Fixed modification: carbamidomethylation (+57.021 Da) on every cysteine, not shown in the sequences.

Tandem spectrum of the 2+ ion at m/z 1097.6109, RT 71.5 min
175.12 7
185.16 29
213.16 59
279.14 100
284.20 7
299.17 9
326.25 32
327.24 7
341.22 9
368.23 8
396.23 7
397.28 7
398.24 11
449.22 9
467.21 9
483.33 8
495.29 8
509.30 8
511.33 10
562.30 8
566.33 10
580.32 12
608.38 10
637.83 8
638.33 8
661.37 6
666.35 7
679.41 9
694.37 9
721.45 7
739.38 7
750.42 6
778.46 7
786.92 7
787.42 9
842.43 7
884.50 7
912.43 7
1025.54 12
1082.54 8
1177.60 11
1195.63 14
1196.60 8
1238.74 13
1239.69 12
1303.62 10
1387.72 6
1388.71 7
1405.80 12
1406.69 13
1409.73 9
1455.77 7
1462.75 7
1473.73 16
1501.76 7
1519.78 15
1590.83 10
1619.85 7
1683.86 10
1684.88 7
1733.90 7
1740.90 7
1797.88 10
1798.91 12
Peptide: LVLAGGPLGLM(ox)QAVLDHTIPY
P(correct): 85%
Other candidates: none of these - 15%
Modifications: oxidation on M11
Molecular formula: C101H164N24O28S
Bond coverage: 9 of 20
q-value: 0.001
Protein: Isovaleryl-CoA dehydrogenase, mitochondrial (IVD, P26440)
Location: 288-308
Peak annotations: 185.16 a2+; 213.16 b2+; 279.14 y2+; 284.20 internal VLA; 299.17 internal QAV; 326.25 b3+; 397.28 b4+; 483.33 a6+; 511.33 b6+; 608.38 b7+; 721.45 b8+; 842.43 y15++; 1303.62 y11+; 1473.73 y13+; 1683.86 y15+; 1684.88 b17-NH3+; 1740.90 y16+

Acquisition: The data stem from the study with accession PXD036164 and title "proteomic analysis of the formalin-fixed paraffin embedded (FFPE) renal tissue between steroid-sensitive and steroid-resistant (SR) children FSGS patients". The biological material was derived from Homo sapiens. Sample conditions: material: kidney biopsy, formalin-fixed paraffin-embedded; clinical group: focal segmental glomerulosclerosis (children). Digestion enzyme: trypsin. Recorded with HCD fragmentation (instrument: Q Exactive HF).